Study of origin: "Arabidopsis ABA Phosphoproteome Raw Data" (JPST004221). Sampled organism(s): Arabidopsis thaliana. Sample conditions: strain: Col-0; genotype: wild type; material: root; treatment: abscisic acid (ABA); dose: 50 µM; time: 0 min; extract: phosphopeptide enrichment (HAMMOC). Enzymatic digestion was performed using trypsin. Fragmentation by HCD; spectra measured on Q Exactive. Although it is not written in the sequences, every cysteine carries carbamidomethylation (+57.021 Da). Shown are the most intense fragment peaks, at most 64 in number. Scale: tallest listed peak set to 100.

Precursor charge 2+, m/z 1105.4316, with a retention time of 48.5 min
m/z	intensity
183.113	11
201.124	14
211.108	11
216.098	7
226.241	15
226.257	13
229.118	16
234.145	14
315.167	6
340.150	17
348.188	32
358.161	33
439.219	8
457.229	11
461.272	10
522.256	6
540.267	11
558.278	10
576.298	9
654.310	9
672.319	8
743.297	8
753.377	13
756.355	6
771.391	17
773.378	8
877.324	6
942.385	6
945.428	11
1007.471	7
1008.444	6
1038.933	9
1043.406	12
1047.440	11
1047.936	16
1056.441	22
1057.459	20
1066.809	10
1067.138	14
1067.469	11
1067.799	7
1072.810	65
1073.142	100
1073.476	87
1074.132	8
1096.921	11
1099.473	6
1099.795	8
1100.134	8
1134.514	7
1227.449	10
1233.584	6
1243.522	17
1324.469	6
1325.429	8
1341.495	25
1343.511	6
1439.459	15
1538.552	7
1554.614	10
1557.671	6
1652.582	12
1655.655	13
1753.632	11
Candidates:
* EVEVTNVNS(ph)DGDQS(ph)DINSK (prob. 0.99)
Elemental formula: C81H134N24O44P2
Monoisotopic mass: 2208.8461 Da
Error: +1.2 ppm
Share of listed intensity explained: 46%
Cleavages seen: 13 of 18
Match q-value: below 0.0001
Measured neutral mass: 2208.849 Da
Residues the ladder does not order: E1-V2, S9-D10, G11-Q13, S18-K19
Explained peaks: 234.145 (y2), 348.188 (y3), 461.272 (y4), 576.298 (y5), 743.297 (y6), 1043.406 (y9), 1325.429 (y11), 1538.552 (y13), 1652.582 (y14), 1753.632 (y15), 877.324 (y15^2+), 229.118 (b2), 358.161 (b3), 457.229 (b4), 558.278 (b5), 672.319 (b6), 771.391 (b7), 773.378 (y7-H3PO4), 945.428 (y9-H3PO4), 1227.449 (y11-H3PO4), 1341.495 (y12-H3PO4), 1554.614 (y14-H3PO4), 1655.655 (y15-H3PO4), 942.385 (y17-H3PO4^2+), 211.108 (b2-H2O), 340.150 (b3-H2O), 439.219 (b4-H2O), 540.267 (b5-H2O), 654.310 (b6-H2O), 753.377 (b7-H2O), 201.124 (a2), 1056.441 (prec-H3PO4^2+), 1096.921 (prec-NH3^2+), 216.098 (TN internal), 315.167 (VTN internal)